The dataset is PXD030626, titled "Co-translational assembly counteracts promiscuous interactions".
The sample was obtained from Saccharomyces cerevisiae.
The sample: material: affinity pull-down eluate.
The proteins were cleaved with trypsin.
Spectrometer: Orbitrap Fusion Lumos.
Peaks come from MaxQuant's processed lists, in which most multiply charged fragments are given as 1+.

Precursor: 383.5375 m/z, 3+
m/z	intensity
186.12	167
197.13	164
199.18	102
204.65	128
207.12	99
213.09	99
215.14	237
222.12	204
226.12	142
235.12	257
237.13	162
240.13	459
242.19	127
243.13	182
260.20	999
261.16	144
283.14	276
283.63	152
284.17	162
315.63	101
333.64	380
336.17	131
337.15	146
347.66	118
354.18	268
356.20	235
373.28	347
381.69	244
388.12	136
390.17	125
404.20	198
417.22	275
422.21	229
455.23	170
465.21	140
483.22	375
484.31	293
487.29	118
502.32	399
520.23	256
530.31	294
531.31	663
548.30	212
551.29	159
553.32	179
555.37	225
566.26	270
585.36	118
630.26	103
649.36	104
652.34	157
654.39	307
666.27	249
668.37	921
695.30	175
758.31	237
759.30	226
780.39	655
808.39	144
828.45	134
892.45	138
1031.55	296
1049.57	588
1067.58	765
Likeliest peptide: QKNEM[Oxidation]EILK
Posterior probability: 99%
Other contenders: none
Mods: oxidation on M5; Monoisotopic mass: 1147.5907 Da; Error: -0.0 ppm; Intensity explained: 28%; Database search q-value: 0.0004; Protein match: ARF guanine-nucleotide exchange factor 2 (GEA2, P39993); Protein's organism: Saccharomyces cerevisiae; Precursor neutral mass: 1147.591 Da; Stretches of unproven order: Q1-K2, N3-E4, L8-K9
Fragment matches: 240.13 -> b2-17; 242.19 -> y2-18; 260.20 -> y2; 315.63 -> b5-17^2; 354.18 -> b3-17; 373.28 -> y3; 390.17 -> int. M[Oxidation]EI; 483.22 -> b4-17; 484.31 -> y4-18; 502.32 -> y4; 585.36 -> y5-64; 630.26 -> b5-17; 649.36 -> y5; 758.31 -> b6-18; 759.30 -> b6-17; 828.45 -> y7-64; 892.45 -> y7